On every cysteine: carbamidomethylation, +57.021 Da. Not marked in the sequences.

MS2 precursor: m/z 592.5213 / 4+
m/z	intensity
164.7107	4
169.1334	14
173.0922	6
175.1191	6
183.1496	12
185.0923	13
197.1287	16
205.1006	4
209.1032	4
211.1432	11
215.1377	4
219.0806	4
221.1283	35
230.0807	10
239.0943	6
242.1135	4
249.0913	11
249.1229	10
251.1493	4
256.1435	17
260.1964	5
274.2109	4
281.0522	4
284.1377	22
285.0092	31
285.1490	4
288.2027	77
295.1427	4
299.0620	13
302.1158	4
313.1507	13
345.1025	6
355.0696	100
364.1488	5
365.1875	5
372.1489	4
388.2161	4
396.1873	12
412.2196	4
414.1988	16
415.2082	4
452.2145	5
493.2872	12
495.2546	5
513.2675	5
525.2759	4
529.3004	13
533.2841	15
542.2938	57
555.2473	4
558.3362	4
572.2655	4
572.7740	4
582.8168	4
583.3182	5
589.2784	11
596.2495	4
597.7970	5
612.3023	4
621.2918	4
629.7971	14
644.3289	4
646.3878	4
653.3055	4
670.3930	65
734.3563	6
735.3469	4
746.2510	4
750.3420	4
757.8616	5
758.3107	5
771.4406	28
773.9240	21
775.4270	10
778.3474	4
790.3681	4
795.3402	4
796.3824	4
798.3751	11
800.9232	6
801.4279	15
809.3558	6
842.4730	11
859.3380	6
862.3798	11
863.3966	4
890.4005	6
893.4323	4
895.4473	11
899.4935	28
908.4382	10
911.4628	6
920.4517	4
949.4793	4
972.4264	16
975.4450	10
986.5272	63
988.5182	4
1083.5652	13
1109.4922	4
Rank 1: M(ox)TAHECLLHPWLTGDHSAM(ox)K
Probability: 90%
Modifications: oxidation on M1 and oxidation on M19
Formula: C101H155N29O31S3
Monoisotopic mass: 2366.0606 Da
Share of listed intensity explained: 14%
Bonds covered: 10 of 19
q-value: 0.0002
Protein's organism: Drosophila melanogaster
Residues whose order the peaks leave open: M1-T2, A3-C6, P10-W11, T13-D15, A18-K20
Peaks accounted for: 365.1875 (y3) | 452.2145 (y4) | 589.2784 (y5) | 295.1427 (y5++) | 862.3798 (y8) | 975.4450 (y9) | 629.7971 (y11++) | 249.0913 (b2) | 746.2510 (b6) | 859.3380 (b7) | 972.4264 (b8) | 1109.4922 (b9) | 555.2473 (b9++) | 388.2161 (y4-CH4SO) | 525.2759 (y5-CH4SO) | 798.3751 (y8-CH4SO) | 911.4628 (y9-CH4SO) | 572.2655 (y10-H2O++) | 597.7970 (y11-CH4SO++) | 621.2918 (y11-NH3++) | 185.0923 (b2-CH4SO) | 302.1158 (b3-H2O) | 795.3402 (b7-CH4SO)

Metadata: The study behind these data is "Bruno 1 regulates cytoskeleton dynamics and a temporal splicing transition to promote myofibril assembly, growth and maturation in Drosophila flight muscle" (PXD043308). Sample source (organism): Drosophila melanogaster. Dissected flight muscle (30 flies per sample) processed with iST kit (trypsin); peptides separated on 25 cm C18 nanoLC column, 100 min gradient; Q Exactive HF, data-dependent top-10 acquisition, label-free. The sample: material: flight muscle. Protein cleavage by trypsin. Note that the data were acquired on Q Exactive HF with HCD fragmentation.